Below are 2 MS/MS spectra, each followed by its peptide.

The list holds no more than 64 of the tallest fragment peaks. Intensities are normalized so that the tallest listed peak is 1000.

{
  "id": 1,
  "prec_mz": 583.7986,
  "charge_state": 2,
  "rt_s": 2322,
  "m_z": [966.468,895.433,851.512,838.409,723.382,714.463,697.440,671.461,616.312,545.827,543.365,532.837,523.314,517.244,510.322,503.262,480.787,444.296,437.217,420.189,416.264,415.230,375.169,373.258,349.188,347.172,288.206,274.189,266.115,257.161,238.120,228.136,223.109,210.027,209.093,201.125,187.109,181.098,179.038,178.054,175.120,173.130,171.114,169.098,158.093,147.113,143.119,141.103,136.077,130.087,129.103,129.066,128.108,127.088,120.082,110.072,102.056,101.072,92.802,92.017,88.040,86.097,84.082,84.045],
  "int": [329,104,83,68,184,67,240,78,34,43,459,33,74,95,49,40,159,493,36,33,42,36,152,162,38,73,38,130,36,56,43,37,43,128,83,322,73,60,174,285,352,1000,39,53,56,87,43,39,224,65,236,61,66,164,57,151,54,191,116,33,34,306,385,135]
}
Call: TVAGDGSYQLR
Assignment confidence: 99%
Formula: C49H79N15O18; Theoretical neutral mass: 1165.5728 Da; Share of listed intensity explained: 40%
Marked peaks:
175.12 y1
288.21 y2
416.26 y3
723.38 y6
838.41 y7
895.43 y8
966.47 y9
201.13 b2
158.09 y1-NH3
173.13 a2
228.14 int VAG
84.05 Q-NH3 immonium
86.10 L/I immonium
88.04 D immonium
101.07 Q immonium
136.08 Y immonium

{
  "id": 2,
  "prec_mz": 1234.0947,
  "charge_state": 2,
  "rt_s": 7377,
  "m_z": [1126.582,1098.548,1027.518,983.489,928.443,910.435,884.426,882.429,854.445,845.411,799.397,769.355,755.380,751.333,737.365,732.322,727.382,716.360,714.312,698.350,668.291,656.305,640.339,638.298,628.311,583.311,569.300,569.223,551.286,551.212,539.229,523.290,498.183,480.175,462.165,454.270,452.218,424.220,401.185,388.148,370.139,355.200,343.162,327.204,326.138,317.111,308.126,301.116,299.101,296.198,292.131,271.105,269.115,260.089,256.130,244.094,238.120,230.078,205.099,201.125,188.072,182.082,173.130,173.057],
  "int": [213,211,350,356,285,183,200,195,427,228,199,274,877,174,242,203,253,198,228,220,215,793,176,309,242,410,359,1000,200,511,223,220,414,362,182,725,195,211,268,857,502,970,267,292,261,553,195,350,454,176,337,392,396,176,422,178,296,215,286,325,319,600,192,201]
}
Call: VDWPSAVVEGGSSGSGLLTVAGDGSY
Assignment confidence: 90%
Formula: C107H163N27O40; Theoretical neutral mass: 2466.1551 Da; Share of listed intensity explained: 58%
Marked peaks:
182.08 y1
269.12 y2
326.14 y3
498.18 y5
569.22 y6
668.29 y7
882.43 y9
401.19 b3
656.31 b6
755.38 b7
854.45 b8
983.49 b9
308.13 y3-H2O
480.18 y5-H2O
551.21 y6-H2O
751.33 y8-H2O
638.30 b6-H2O
737.37 b7-H2O
628.31 a6
727.38 a7
230.08 int GDG
238.12 int PSA-H2O
244.09 int EGG
256.13 int PSA
260.09 int DGS
301.12 int AGDG
317.11 int GDGS
343.16 int VEGG
355.20 int PSAV
454.27 int PSAVV
583.31 int PSAVVE

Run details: Enzyme: trypsin. MS2 spectra: HCD, acquired on Q Exactive.